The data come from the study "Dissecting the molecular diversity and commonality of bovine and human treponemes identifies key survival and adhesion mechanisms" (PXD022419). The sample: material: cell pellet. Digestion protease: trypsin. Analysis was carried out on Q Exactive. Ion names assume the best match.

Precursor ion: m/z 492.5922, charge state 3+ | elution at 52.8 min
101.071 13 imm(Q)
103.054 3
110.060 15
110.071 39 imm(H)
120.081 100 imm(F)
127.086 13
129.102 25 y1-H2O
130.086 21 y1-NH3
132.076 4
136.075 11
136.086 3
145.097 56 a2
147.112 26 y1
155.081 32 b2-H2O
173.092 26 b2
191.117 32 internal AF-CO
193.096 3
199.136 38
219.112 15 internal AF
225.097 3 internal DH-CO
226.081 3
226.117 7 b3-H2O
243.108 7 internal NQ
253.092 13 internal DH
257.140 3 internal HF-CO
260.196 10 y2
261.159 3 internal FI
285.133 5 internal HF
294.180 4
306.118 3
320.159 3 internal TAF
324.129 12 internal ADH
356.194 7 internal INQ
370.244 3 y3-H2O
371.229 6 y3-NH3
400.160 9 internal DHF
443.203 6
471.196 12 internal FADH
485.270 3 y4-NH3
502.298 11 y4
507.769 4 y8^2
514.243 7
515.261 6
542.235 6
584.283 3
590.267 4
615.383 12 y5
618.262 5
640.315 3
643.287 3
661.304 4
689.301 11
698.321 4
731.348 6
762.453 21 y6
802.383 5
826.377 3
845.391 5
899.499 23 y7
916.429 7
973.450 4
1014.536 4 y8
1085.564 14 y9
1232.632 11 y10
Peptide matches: {"ATAFADHFINQLK": "secure, 99%"}
Mods: none; Elemental formula: C68H102N18O19; Monoisotopic mass: 1474.7569 Da; Explained intensity: 76%; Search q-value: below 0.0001; Observed mass: 1474.755 Da